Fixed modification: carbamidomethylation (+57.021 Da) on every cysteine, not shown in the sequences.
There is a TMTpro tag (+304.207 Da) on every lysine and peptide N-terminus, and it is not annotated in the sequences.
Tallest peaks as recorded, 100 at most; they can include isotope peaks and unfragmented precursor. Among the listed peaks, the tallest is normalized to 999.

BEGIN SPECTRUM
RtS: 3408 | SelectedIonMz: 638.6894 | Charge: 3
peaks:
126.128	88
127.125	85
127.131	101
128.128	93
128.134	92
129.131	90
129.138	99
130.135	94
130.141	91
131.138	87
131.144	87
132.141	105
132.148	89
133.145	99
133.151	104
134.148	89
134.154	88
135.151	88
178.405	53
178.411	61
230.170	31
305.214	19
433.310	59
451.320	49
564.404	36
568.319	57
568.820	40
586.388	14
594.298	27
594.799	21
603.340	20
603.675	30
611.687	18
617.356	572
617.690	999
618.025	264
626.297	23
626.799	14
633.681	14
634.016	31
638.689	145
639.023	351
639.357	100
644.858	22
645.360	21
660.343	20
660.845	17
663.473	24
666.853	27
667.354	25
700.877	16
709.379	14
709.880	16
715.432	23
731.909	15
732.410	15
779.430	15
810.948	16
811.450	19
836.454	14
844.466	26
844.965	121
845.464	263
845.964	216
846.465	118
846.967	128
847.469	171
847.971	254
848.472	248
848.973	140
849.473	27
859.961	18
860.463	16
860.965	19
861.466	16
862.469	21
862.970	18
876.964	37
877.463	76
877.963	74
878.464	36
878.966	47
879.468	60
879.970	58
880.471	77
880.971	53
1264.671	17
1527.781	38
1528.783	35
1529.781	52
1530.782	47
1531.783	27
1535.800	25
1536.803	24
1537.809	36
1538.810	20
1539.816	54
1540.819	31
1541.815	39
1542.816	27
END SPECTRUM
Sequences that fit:
1. M[Oxidation]VVESAYEVIK, carrying a sodium ion in place of a proton (+21.982 Da) at an undetermined site 40%
Observed mass: 1913.046 Da
Annotated peaks: precursor-CH4SO 3+ isotope 617.69, precursor-CH4SO 3+ 617.36, precursor-CH4SO 3+ 2nd isotope 618.03, precursor 3+ 638.69, tag reporter 132.14, tag reporter 133.15, tag reporter 127.13, tag reporter 129.14, tag reporter 133.15, tag reporter 130.14, tag reporter 128.13, tag reporter 128.13, tag reporter 130.14, tag reporter 129.13, tag reporter 134.15, tag reporter 132.15, tag reporter 126.13, tag reporter 134.15, tag reporter 135.15, tag reporter 131.14, tag reporter 131.14, tag reporter 127.13, y1-H2O 433.31, y7 2+ 568.32, y1 451.32, y7 2+ isotope 568.82, y2 564.40, y3 663.47, b4-CH4SO 715.43, tag ion 305.21, y8 1264.67, y10 2+ 731.91, b4 779.43, y10 2+ isotope 732.41, b3-CH4SO 586.39

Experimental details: The biological source of the sample is Homo sapiens. Sample details: strain: HCT116; material: cell lysate; extract: soluble fraction after 48-58 °C heat gradient; multiplexed treatments: water control, O-acetyl-ADP-ribose, ADP-ribose, nicotinamide, NAD, AMP (1 mM each). The digest was prepared with trypsin. Recorded with HCD fragmentation (instrument: Orbitrap Fusion Lumos).